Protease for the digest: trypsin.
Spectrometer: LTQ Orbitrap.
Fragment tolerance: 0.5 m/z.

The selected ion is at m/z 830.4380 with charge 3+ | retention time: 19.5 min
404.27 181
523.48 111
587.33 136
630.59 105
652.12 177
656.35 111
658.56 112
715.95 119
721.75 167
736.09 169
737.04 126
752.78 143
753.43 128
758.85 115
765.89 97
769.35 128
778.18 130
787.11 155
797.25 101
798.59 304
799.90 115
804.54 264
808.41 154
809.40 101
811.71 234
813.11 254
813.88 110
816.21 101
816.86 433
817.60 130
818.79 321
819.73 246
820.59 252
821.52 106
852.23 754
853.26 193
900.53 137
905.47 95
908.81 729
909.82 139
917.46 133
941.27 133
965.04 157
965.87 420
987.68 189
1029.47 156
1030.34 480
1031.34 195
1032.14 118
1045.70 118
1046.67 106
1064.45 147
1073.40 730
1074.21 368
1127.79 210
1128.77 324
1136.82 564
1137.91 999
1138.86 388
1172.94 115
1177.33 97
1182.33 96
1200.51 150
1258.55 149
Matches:
- TNESELLATIDKEGALSKELEAK (99%)
Calculated mass: 2488.2908 Da
Mass error: +0.5 ppm
Matched intensity: 43%
Backbone bonds with an ion: 14 of 22
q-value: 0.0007
Measured neutral mass: 2488.292 Da
Residues the ladder does not order: T1-N2, I10-D11, G14-A15, S17-E21, A22-K23
Peak assignments: y10++ 523.48 | y12++ 652.12 | b6-H2O+ 656.35 | b12++ 658.56 | y20+++ 715.95 | y14++ 765.89 | b7-H2O+ 769.35 | b15++ 787.11 | y7+ 804.54 | y15++ 816.86 | y16++ 852.23 | y17++ 908.81 | y8+ 917.46 | y18++ 965.04 | y19++ 1029.47 | y10+ 1045.70 | y20++ 1073.40 | b21++ 1136.82 | y21++ 1137.91